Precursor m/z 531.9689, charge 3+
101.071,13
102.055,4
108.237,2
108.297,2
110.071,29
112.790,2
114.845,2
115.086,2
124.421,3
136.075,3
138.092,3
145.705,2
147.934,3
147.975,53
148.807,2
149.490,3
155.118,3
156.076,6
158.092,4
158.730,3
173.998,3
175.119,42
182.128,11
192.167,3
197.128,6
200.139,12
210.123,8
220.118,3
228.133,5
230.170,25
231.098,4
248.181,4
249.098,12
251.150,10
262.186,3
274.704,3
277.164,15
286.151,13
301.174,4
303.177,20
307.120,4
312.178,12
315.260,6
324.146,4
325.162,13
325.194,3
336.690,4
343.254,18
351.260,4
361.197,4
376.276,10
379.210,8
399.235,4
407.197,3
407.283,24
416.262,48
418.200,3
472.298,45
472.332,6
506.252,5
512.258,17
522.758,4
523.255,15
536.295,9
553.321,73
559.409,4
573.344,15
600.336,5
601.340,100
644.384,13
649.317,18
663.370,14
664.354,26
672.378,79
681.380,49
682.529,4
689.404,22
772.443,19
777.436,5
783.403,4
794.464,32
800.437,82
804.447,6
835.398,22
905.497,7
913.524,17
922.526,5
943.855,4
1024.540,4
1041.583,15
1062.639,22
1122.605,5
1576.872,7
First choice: [TMT6plex]-LEEAQLQHLQR
Assignment confidence: confident, 99%
Elemental formula: C66[13C]4H117N20[15N]O21 | Theoretical neutral mass: 1592.8837 Da | Error: +0.7 ppm | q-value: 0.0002 | Protein: Pericentrin (PCNT, A0A8C0TBB4) | Protein positions: 2627-2637 | Protein's organism: Canis lupus | Precursor neutral mass: 1592.885 Da | Order taken from the database: none
Labelled peaks:
601.340 → b3+
800.437 → b5+
672.378 → b4+
553.321 → y4+
681.380 → y5+
416.262 → y3+
472.298 → b2+
175.119 → y1+
794.464 → y6+
110.071 → imm H
664.354 → y5-NH3+
230.170 → whole tag
303.177 → y2+
772.443 → a5+
343.254 → b1+
913.524 → b6+
573.344 → a3+
277.164 → y4++
1041.583 → b7+
644.384 → a4+
101.071 → imm Q
286.151 → y2-NH3+
251.150 → int. HL
536.295 → y4-NH3+
379.210 → int. LQH
905.497 → y7-NH3+
315.260 → a1+
1122.605 → y9+
777.436 → y6-NH3+
922.526 → y7+
783.403 → b5-NH3+
399.235 → y3-NH3+
158.092 → y1-NH3+
102.055 → imm E

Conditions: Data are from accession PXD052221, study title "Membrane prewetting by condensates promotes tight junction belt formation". The origin of the sample is Canis lupus familiaris. Peptides were generated by digestion with trypsin. MS instrument: Orbitrap Fusion Lumos.